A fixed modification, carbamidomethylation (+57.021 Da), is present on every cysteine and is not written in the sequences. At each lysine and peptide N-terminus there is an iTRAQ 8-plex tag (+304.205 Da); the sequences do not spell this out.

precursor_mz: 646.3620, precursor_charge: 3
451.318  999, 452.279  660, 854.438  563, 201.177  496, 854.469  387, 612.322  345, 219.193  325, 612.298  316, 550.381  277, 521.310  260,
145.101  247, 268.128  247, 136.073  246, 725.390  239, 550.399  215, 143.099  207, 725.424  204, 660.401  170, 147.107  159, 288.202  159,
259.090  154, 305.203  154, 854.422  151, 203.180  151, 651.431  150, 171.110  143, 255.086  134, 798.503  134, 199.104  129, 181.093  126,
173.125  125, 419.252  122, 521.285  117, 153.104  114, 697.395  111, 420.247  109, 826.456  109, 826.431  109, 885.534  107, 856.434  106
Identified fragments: 451.318 [y1] | 452.279 [b1] | 550.381 [y2] | 612.322 [b2] | 651.431 [y3] | 697.395 [a3] | 725.390 [b3] | 798.503 [y4] | 854.438 [b4] | 885.534 [y5]
Peptide: FCLEPTSFTVK - very strong
Formula: C75[13C]14H141N19[15N]2O24S | Monoisotopic mass: 1936.0589 Da | Share of listed intensity explained: 39%

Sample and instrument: Sample organism: Arachis hypogaea. Experimental condition: run type: fraction series; material: shell; extract: high-pH reversed-phase peptide fraction; itraq channels: mixed treatment conditions. The peptides result from digestion with trypsin. Instrument for these spectra: TripleTOF 5600.